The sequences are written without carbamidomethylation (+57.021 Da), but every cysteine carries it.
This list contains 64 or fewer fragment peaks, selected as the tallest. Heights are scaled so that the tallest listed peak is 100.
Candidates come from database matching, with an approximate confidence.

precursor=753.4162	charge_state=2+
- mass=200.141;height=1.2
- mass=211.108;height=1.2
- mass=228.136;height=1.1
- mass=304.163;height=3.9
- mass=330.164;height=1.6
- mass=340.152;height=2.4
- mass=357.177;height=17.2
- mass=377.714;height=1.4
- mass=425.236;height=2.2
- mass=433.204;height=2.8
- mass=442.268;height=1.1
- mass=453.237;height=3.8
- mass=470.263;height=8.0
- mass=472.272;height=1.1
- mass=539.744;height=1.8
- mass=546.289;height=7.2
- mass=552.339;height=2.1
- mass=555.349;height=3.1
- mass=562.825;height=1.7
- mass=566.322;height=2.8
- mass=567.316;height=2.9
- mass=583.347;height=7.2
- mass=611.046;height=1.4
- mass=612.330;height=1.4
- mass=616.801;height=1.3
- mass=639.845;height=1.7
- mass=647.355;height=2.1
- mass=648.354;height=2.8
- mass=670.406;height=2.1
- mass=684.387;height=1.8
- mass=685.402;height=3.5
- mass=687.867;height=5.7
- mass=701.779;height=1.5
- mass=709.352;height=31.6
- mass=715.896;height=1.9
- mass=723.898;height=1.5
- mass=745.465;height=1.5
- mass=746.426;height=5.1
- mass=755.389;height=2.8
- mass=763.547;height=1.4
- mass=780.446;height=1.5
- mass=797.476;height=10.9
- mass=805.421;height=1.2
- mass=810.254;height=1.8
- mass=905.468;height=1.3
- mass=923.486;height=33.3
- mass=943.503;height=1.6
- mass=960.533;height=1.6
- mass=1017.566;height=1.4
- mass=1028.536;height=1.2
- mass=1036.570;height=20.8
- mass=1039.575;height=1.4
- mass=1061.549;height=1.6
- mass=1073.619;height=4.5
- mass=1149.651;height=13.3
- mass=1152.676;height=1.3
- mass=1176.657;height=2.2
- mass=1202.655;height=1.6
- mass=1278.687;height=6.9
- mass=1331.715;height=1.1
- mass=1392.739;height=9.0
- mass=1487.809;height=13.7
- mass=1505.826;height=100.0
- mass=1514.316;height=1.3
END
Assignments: 1505.826 is p; 923.486 is y(6); 709.352 is y(5); 1036.570 is y(7); 357.177 is b(3); 1149.651 is y(8); 797.476 is b(6); 1392.739 is y(10); 470.263 is b(4); 546.289 is y(4); 583.347 is b(5); 1278.687 is y(9); 687.867 is y(10)-H2O(2+); 1073.619 is b(8); 304.163 is y(2); 453.237 is b(4)-NH3; 555.349 is a(5); 433.204 is y(3); 566.322 is b(5)-NH3; 340.152 is b(3)-NH3; 639.845 is y(9)(2+); 1202.655 is b(9); 960.533 is b(7); 943.503 is b(7)-NH3; 780.446 is b(6)-NH3; 905.468 is y(6)-H2O; 200.141 is a(2); 211.108 is b(2)-NH3; 1331.715 is b(10); 228.136 is b(2); 442.268 is a(4)
Possible sequences:
1. INELLK(+86.04)YIEER: good, 90%
Modified residues: hydroxyisobutyrylation on K6
Formula: C68H112N16O22
Mass error: +2.7 ppm
Explained intensity: 81%
Bond coverage: 10 of 10
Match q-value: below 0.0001
From protein: Structural maintenance of chromosomes protein 3 (Smc3, Q9CW03)
Protein positions: 189-199
Measured neutral mass: 1504.818 Da
Order not fixed by the main ion series: none

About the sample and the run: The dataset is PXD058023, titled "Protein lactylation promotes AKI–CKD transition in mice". The material is from Mus musculus. Sample details: material: kidney. Proteins were proteolysed with trypsin. MS used: timsTOF Pro. Multiply charged fragments may be listed at their singly charged m/z, since the data were charge-deconvoluted.